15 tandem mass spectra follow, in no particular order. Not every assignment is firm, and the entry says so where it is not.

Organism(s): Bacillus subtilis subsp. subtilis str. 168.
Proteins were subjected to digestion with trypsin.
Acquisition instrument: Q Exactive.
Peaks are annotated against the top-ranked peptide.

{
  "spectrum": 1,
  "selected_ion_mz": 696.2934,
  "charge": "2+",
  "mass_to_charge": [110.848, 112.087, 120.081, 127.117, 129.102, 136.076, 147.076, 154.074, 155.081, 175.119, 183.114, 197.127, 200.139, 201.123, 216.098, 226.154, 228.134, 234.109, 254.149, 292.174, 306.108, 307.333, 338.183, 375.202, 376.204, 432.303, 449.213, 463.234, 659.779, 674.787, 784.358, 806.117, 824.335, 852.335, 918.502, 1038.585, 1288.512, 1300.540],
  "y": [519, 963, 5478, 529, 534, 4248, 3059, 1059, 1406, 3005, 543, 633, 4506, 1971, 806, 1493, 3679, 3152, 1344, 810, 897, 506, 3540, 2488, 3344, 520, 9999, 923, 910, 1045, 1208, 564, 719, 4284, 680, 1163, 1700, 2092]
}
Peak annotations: none made
Ranked matches: unidentified

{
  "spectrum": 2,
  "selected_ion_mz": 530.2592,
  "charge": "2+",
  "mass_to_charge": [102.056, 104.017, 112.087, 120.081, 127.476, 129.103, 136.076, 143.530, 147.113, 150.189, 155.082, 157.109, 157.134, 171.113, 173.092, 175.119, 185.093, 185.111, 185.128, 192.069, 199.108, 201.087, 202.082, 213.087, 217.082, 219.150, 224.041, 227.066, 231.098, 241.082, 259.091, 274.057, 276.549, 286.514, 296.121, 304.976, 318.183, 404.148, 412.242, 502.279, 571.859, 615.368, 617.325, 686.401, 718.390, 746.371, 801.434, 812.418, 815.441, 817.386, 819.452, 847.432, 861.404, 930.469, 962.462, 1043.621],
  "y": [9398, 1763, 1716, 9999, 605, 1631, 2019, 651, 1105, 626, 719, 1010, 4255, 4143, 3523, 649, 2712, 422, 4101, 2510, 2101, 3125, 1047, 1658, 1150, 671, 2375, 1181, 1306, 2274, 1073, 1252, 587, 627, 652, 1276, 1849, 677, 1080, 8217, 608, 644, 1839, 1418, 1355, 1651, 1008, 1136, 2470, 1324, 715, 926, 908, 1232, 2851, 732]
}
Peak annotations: none made
Ranked matches: unassigned

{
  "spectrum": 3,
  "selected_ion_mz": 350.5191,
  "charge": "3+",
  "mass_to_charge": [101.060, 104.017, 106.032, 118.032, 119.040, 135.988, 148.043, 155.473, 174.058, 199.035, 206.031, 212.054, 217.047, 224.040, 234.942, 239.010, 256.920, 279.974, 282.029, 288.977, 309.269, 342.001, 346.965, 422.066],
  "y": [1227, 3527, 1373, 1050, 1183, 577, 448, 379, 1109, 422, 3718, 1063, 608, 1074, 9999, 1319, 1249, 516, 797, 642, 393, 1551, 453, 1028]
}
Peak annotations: none made
Ranked matches: unknown

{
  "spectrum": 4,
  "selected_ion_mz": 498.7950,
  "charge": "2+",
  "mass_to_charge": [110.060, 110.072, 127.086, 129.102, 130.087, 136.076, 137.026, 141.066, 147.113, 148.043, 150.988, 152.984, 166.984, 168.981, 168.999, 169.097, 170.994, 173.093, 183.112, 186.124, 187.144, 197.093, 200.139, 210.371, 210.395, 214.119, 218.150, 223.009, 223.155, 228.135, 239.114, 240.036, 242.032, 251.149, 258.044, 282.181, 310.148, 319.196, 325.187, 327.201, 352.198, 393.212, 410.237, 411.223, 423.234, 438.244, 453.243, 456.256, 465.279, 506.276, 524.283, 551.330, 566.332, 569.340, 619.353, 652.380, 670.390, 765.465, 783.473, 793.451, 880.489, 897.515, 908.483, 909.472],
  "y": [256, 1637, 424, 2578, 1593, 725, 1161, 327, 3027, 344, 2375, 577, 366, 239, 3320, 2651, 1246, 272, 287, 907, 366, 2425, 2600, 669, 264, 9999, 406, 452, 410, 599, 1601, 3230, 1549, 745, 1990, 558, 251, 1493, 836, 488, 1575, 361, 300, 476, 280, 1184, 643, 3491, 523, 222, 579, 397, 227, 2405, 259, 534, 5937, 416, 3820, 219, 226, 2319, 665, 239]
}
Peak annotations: y1 147.11 | y2 218.15 | y3 319.20 | y4 456.26 | y5 569.34 | y6 670.39 | y7 783.47 | y8 897.52 | b2 214.12 | b3 327.20 | y1-H2O 129.10 | y1-NH3 130.09 | y2-H2O 200.14 | y4-H2O 438.24 | y5-H2O 551.33 | y6-H2O 652.38 | y7-H2O 765.47 | y8-NH3 880.49 | b2-NH3 197.09 | b4-H2O 410.24 | b4-NH3 411.22 | a2 186.12 | internal TA 173.09 | internal IH-CO 223.16 | internal NI 228.14 | internal HT 239.11 | internal IH 251.15 | internal TIH 352.20 | internal IHTA 423.23 | internal TIHT 453.24 | internal ITIH 465.28 | immonium H 110.07
Ranked matches:
1) VNITIHTAK (strong)
Mass error: -0.9 ppm
Explained intensity: 67%

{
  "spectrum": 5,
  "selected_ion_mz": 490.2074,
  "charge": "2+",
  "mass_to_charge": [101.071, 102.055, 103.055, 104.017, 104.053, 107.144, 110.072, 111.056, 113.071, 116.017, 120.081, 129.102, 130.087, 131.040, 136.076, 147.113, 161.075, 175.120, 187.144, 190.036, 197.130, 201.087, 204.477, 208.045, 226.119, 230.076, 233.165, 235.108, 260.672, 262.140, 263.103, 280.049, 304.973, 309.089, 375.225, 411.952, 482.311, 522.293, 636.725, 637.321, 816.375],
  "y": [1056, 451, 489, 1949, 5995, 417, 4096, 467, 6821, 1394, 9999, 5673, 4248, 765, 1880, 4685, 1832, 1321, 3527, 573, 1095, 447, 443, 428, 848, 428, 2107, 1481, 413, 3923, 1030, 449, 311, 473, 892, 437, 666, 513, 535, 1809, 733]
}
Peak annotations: none made
Ranked matches: no confident match

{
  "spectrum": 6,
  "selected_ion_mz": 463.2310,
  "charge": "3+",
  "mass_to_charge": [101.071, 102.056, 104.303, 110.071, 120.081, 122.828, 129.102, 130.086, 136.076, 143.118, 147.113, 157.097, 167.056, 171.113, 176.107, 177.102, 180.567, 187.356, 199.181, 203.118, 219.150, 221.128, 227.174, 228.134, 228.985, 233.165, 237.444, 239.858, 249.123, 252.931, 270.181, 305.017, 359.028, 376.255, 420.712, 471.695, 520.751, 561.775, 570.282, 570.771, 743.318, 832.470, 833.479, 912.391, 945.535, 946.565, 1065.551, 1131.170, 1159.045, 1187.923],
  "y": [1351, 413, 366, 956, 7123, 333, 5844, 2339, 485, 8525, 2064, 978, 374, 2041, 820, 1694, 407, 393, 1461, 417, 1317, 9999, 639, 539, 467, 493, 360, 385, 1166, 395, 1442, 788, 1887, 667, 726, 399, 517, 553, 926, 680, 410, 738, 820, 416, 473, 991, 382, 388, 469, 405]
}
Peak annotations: none made
Ranked matches: unidentified

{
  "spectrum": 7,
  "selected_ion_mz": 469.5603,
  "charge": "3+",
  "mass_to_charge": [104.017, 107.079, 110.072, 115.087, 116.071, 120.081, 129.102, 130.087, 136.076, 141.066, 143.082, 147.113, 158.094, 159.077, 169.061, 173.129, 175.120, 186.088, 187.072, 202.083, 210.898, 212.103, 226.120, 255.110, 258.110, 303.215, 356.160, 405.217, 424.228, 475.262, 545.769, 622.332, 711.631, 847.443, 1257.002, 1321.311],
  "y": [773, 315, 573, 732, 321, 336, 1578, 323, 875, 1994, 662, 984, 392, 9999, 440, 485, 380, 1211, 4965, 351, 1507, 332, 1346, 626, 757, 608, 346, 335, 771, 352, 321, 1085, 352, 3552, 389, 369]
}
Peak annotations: y1 147.11 | y2 303.22 | y4 475.26 | y5 622.33 | y7 847.44 | y7 2+ 424.23 | b2 187.07 | b3 258.11 | y1-H2O 129.10 | y1-NH3 130.09 | b2-H2O 169.06 | a2 159.08 | internal AA-CO 115.09 | internal AA 143.08 | internal AN-CO 158.09 | internal AN 186.09 | internal NS 202.08 | internal PQ 226.12 | immonium F 120.08
Ranked matches:
1) DAANSTPQFGDRK (very strong)
Mass error: +0.3 ppm
Explained intensity: 75%
Organism: Bacillus subtilis

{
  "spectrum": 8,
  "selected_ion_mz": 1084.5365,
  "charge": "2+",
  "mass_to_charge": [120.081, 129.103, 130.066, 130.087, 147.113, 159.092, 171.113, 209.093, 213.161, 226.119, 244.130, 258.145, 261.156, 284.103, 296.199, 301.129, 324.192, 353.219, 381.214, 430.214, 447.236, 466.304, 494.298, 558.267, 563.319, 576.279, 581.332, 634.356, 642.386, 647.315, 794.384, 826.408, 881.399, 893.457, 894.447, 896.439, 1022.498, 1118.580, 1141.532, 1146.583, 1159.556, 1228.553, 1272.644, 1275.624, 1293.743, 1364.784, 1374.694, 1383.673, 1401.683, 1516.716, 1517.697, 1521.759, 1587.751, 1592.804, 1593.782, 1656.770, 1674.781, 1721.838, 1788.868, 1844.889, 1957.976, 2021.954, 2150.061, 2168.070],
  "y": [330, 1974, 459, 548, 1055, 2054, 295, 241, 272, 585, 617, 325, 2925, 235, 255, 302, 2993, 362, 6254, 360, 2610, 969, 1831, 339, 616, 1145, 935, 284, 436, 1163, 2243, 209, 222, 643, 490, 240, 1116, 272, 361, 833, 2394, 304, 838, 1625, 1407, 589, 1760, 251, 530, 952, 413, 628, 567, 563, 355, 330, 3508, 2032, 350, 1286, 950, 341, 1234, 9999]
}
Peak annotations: y1 147.11 | y2 261.16 | y3 447.24 | y4 576.28 | y5 647.32 | y6 794.38 | y7 893.46 | y8 1022.50 | y9 1159.56 | y10 1272.64 | y11 1401.68 | y12 1516.72 | y13 1587.75 | y14 1674.78 | y16 1844.89 | y17 1957.98 | b3 324.19 | b4 381.21 | b5 494.30 | b6 581.33 | b9 896.44 | b11 1146.58 | b12 1275.62 | b13 1374.69 | b14 1521.76 | b15 1592.80 | b16 1721.84 | b18 2021.95 | y1-H2O 129.10 | y1-NH3 130.09 | y2-NH3 244.13 | y3-NH3 430.21 | y4-H2O 558.27 | y11-H2O 1383.67 | y14-H2O 1656.77 | b6-H2O 563.32 | b7-H2O 634.36 | a3 296.20 | a4 353.22 | a5 466.30 | a11 1118.58 | prec 2168.07 | internal LG 171.11 | internal VL 213.16 | internal GLS 258.15 | internal WN 301.13 | immonium F 120.08 | immonium W 159.09
Ranked matches:
1) [Gln->pyro-Glu]-QVLGLSADELHEVFAEWNK (very strong)
Mass error: -0.1 ppm
Explained intensity: 89%
Organism: Bacillus subtilis

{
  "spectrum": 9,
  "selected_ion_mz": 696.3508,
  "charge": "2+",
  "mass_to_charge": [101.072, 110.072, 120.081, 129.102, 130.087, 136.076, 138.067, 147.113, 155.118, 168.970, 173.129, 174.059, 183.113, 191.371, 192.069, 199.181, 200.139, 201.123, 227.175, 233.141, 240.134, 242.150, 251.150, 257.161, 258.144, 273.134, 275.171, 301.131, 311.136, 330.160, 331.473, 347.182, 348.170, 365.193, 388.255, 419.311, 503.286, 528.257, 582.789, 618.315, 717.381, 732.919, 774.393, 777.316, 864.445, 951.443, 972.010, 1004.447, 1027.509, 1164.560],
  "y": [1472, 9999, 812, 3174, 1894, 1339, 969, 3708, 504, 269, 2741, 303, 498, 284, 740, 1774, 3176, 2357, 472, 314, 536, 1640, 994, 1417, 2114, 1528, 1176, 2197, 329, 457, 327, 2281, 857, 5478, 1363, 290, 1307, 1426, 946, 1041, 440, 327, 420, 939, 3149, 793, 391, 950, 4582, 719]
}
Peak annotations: y1 147.11 | y2 275.17 | y3 388.26 | y4 503.29 | y5 618.32 | y6 717.38 | y7 864.45 | y8 1027.51 | y9 1164.56 | y9 2+ 582.79 | b3 365.19 | b4 528.26 | b6 774.39 | b8 1004.45 | y1-H2O 129.10 | y1-NH3 130.09 | y2-H2O 257.16 | y2-NH3 258.14 | b3-H2O 347.18 | b3-NH3 348.17 | a2 200.14 | internal LQ 242.15 | internal LH 251.15 | internal HY-CO 273.13 | internal HY 301.13 | internal YF 311.14 | immonium Q 101.07 | immonium H 110.07 | immonium F 120.08 | immonium Y 136.08
Ranked matches:
1) NLHYFVDDLQK (very strong)
Mass error: -0.8 ppm
Explained intensity: 80%
Organism: Bacillus subtilis

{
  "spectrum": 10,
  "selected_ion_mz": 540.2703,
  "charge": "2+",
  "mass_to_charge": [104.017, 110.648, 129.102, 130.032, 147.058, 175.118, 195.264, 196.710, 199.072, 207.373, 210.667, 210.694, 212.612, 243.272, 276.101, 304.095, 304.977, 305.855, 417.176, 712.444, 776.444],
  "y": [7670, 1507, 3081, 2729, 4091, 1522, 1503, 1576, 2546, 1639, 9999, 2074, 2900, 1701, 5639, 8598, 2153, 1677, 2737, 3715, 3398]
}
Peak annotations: y1 175.12 | y7 776.44 | b2 304.10 | b3 417.18 | y7-CH4SO 712.44 | a1 147.06 | a2 276.10
Ranked matches:
1) C[+71.0371]ELAAAM[+15.9949]KR (strong)
Organism: Gallus gallus

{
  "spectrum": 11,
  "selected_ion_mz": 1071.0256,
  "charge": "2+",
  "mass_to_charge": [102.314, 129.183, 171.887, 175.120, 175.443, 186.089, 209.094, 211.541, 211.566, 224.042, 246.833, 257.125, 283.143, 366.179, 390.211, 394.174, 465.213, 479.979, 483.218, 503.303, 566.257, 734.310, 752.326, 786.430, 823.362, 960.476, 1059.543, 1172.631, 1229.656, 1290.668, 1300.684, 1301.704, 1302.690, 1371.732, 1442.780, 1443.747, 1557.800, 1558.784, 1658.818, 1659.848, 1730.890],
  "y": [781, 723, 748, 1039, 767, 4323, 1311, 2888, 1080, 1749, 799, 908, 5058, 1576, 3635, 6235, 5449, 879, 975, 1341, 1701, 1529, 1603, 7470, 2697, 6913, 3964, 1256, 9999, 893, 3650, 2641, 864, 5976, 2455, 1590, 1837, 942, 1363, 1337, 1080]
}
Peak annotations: y1 175.12 | y3 390.21 | y4 503.30 | y6 786.43 | y7 960.48 | y8 1059.54 | y9 1172.63 | y10 1229.66 | y11 1300.68 | y12 1371.73 | y13 1442.78 | y14 1557.80 | y15 1658.82 | b5 483.22 | b2-H2O 209.09 | b4-H2O 394.17 | b5-H2O 465.21 | b6-H2O 566.26 | b8-H2O 752.33 | b9-H2O 823.36 | internal GQ 186.09 | internal GQA 257.13 | internal PGQ 283.14
Ranked matches:
1) EPGQATDAAAGIVC[+71.0371]PWLSQR (strong)
Organism: Bacillus subtilis

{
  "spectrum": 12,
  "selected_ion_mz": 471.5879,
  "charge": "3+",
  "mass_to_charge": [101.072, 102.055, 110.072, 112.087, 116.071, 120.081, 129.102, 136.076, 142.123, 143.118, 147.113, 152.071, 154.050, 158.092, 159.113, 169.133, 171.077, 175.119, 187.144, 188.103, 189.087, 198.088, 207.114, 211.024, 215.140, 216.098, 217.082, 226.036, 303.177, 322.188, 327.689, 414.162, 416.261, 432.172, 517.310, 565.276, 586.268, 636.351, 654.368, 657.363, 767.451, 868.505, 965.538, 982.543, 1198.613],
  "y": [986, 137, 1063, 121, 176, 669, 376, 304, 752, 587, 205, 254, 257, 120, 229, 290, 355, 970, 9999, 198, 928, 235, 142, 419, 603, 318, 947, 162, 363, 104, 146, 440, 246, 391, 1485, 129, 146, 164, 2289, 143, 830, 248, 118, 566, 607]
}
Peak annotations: y1 175.12 | y2 303.18 | y3 416.26 | y4 517.31 | y5 654.37 | y5 2+ 327.69 | y6 767.45 | y7 868.51 | y8 982.54 | y10 1198.61 | b2 215.14 | y1-NH3 158.09 | y5-H2O 636.35 | a2 187.14 | internal NT-CO 188.10 | internal SE-CO 189.09 | internal NT-H2O 198.09 | internal NT 216.10 | internal SE 217.08 | internal SENT 432.17 | immonium Q 101.07 | immonium E 102.06 | immonium H 110.07 | immonium R-NH3 112.09
Ranked matches:
1) TISENTLHTIQR (very strong)
Mass error: -0.1 ppm
Explained intensity: 79%
Organism: Bacillus subtilis

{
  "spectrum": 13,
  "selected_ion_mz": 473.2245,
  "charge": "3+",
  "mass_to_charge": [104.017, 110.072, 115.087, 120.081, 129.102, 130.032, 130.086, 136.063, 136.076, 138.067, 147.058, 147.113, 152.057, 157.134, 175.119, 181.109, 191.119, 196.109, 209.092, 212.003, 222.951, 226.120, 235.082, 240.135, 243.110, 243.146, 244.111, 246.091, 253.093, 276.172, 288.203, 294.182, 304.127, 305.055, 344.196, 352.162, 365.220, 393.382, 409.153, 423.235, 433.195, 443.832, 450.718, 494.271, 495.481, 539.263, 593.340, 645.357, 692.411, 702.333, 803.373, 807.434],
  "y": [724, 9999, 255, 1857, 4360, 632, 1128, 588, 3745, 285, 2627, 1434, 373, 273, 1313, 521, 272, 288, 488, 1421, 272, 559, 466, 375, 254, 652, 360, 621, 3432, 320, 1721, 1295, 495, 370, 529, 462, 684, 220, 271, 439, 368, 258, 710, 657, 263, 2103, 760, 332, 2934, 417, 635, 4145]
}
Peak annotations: y1 147.11 | y2 294.18 | y3 365.22 | y4 539.26 | y5 702.33 | y6 803.37 | b2 243.15 | b3 344.20 | y1-H2O 129.10 | y1-NH3 130.09 | y2-H2O 276.17 | b2-NH3 226.12 | b4-H2O 423.24 | internal YC[+71.0371]A 409.15 | immonium F 120.08 | immonium Y 136.08
Ranked matches:
1) NKTPC[+71.0371]TYC[+71.0371]AFK (strong)
Organism: Bacillus subtilis

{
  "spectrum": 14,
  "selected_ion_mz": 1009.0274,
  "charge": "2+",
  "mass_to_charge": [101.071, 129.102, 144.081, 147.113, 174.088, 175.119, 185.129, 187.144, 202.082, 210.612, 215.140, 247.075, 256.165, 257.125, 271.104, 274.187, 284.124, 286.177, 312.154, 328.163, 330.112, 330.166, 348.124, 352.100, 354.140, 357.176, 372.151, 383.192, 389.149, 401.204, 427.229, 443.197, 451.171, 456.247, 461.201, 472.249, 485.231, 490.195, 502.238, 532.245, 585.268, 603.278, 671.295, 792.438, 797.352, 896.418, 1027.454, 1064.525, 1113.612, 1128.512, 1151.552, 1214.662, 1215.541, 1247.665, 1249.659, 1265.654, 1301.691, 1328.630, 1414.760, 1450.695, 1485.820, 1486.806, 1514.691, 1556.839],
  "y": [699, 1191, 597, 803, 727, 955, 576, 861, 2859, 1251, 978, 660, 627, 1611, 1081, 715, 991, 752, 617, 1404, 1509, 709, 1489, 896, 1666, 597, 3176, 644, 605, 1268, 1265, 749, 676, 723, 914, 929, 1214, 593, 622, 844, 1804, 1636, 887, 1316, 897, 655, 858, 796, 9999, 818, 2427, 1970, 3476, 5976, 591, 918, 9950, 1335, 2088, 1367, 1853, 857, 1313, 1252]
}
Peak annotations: y1 175.12 | y2 274.19 | y11 1113.61 | y12 1214.66 | y13 1301.69 | y14 1414.76 | y15 1485.82 | y16 1556.84 | b2 247.08 | b3 348.12 | b4 461.20 | b5 532.25 | b6 603.28 | b3-H2O 330.11 | b4-H2O 443.20 | b6-H2O 585.27 | internal IAA 256.17 | internal TIA 286.18 | internal DTI-H2O 312.15 | internal DTI 330.17 | internal DTIA 401.20
Ranked matches:
1) MDTIAAISTPMGEGAIAIVR (very strong)
Mass error: +0.9 ppm
Explained intensity: 44%
Organism: Bacillus subtilis

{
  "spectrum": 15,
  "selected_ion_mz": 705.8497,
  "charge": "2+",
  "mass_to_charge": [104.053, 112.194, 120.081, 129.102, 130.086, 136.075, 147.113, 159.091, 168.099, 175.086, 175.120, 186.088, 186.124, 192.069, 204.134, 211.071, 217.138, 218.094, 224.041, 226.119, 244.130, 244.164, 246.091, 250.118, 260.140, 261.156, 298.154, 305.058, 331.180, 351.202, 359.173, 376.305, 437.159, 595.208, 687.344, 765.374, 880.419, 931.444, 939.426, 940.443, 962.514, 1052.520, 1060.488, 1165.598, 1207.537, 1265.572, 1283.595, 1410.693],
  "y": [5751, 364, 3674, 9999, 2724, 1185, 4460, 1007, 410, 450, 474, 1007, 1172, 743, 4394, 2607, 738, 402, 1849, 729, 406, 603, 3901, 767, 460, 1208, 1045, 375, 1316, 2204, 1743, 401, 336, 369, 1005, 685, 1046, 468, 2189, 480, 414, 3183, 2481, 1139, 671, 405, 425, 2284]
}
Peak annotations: y1 147.11 | y2 204.13 | y3 351.20 | y6 765.37 | y7 939.43 | y8 1052.52 | y9 1165.60 | b3 246.09 | b4 359.17 | b8 931.44 | b9 1060.49 | b10 1207.54 | y1-H2O 129.10 | y1-NH3 130.09 | y2-H2O 186.12 | a3 218.09 | a4 331.18 | immonium M 104.05 | immonium F 120.08
Ranked matches:
1) GGMILC[+71.0371]REEFGK (strong)
Organism: Bacillus subtilis